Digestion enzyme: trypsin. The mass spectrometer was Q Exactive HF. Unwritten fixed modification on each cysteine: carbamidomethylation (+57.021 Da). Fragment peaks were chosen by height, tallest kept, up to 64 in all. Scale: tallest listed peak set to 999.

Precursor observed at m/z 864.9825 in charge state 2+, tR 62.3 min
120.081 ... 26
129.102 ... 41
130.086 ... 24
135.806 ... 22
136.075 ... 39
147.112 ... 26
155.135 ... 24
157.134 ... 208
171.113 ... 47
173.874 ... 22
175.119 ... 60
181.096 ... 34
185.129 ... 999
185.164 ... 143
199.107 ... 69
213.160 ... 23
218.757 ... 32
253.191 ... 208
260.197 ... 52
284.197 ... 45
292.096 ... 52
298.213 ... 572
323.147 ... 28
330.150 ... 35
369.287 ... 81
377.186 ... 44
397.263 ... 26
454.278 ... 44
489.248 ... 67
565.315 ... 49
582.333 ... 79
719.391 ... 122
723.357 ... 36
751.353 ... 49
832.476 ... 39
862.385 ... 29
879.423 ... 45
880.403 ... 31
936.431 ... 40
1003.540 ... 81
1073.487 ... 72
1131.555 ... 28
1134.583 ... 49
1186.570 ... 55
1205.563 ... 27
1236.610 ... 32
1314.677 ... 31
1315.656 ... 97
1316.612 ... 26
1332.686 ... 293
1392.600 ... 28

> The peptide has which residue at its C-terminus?
Lysine [K].

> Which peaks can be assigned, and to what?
{"y1": 147.112, "y2": 260.197, "y4": 454.278, "y5": 582.333, "y6": 719.391, "y7": 832.476, "y9": 1003.540, "y10": 1134.583, "b2": 185.129, "b3": 298.213, "y1-H2O": 129.102, "y1-NH3": 130.086, "y5-NH3": 565.315, "y12-NH3": 1315.656, "b13-H2O": 1314.677, "a2": 157.134, "internal PT-CO": 171.113, "internal PT-H2O": 181.096, "internal LV-CO": 185.164, "internal PT": 199.107, "internal LV": 213.160, "internal ALV": 284.197, "internal HQG": 323.147, "internal PTM": 330.150}

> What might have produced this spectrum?
IALVPTMGNLHQGHLK (prob. 99%)

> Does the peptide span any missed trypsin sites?
No.

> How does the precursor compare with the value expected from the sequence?
The calculated value is m/z 864.9825, and the resulting error is 0.0 ppm.

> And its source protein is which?
Pantothenate synthetase (panC, B4EUD2, Proteus mirabilis), residues 24 to 39.

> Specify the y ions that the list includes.
y1, y2, y4, y5, y6, y7, y9 and y10.